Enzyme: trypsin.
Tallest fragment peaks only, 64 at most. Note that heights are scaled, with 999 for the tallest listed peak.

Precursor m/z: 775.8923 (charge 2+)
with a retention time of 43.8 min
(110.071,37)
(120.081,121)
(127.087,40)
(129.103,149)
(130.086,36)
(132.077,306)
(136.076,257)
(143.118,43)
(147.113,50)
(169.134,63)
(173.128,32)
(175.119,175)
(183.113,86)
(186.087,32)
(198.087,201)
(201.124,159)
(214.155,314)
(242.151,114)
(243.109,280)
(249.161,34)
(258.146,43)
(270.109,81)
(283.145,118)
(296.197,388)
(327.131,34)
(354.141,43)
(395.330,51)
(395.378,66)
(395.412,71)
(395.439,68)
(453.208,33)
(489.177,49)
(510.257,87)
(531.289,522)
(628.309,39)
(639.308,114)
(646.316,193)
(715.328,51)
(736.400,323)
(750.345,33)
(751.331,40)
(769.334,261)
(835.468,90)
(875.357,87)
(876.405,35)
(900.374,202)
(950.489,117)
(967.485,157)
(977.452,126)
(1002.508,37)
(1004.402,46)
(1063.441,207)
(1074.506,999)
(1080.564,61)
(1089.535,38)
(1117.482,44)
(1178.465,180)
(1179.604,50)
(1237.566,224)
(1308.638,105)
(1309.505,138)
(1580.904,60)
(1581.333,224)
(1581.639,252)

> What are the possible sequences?
VTIYPTTEN[Deamidated]GAIDR
P(correct): 99%

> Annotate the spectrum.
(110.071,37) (?)
(120.081,121) (?)
(127.087,40) (?)
(129.103,149) (?)
(130.086,36) (?)
(132.077,306) (?)
(136.076,257) (imm. Y)
(143.118,43) (?)
(147.113,50) (?)
(169.134,63) (?)
(173.128,32) (a2)
(175.119,175) (y1)
(183.113,86) (b2-H2O)
(186.087,32) (?)
(198.087,201) (?)
(201.124,159) (b2)
(214.155,314) (?)
(242.151,114) (internal GAI)
(243.109,280) (?)
(249.161,34) (?)
(258.146,43) (?)
(270.109,81) (?)
(283.145,118) (?)
(296.197,388) (b3-H2O)
(327.131,34) (?)
(354.141,43) (?)
(395.330,51) (?)
(395.378,66) (?)
(395.412,71) (?)
(395.439,68) (?)
(453.208,33) (?)
(489.177,49) (?)
(510.257,87) (?)
(531.289,522) (y5)
(628.309,39) (y6-H2O)
(639.308,114) (?)
(646.316,193) (y6)
(715.328,51) (?)
(736.400,323) (?)
(750.345,33) (?)
(751.331,40) (?)
(769.334,261) (?)
(835.468,90) (?)
(875.357,87) (?)
(876.405,35) (y8)
(900.374,202) (?)
(950.489,117) (?)
(967.485,157) (?)
(977.452,126) (y9)
(1002.508,37) (?)
(1004.402,46) (?)
(1063.441,207) (?)
(1074.506,999) (y10)
(1080.564,61) (?)
(1089.535,38) (?)
(1117.482,44) (?)
(1178.465,180) (?)
(1179.604,50) (?)
(1237.566,224) (y11)
(1308.638,105) (?)
(1309.505,138) (?)
(1580.904,60) (?)
(1581.333,224) (?)
(1581.639,252) (?)

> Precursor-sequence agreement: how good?
Error +4.9 ppm vs. calculated m/z 775.8885.